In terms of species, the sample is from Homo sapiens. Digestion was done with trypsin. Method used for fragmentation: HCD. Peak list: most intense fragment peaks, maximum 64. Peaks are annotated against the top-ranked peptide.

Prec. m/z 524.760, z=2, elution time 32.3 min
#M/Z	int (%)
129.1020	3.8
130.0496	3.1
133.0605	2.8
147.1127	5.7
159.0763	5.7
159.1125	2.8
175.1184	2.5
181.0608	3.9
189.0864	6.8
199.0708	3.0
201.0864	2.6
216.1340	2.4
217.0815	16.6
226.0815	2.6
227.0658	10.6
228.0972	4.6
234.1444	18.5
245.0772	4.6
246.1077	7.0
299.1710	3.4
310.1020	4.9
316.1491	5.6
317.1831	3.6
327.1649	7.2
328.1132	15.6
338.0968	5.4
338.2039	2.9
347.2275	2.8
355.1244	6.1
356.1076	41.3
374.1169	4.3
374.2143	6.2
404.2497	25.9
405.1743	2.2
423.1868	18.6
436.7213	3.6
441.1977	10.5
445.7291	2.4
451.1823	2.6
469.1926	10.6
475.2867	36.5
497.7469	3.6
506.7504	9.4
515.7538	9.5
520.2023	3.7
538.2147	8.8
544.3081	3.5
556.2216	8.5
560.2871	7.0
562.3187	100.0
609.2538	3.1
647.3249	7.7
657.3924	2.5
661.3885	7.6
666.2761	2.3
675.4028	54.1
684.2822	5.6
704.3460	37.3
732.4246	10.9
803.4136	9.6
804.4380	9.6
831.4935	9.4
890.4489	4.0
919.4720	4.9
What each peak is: y1 = 147.1127, y2 = 234.1444, y3 = 347.2275, y4 = 404.2497, y5 = 475.2867, y6 = 562.3187, y7 = 675.4028, y7 2+ = 338.2039, y8 = 804.4380, y9 = 919.4720, b2 = 245.0772, b3 = 374.1169, y1-H2O = 129.1020, y2-H2O = 216.1340, y6-H2O = 544.3081, y7-H2O = 657.3924, b2-H2O = 227.0658, b3-H2O = 356.1076, b4-H2O = 469.1926, b5-H2O = 556.2216, b7-H2O = 684.2822, a2 = 217.0815, prec-H2O 2+ = 515.7538, internal SA = 159.0763
Possible identities: {"EN(+0.98)ELSAGLSK": 0.99}
Molecular formula: C43H73N11O19; Calculated monoisotopic mass: 1047.5084 Da; Explained intensity: 60%; From protein: Geminin (GMNN, O75496); Precursor neutral mass: 1047.505 Da; Order not fixed by the main ion series: none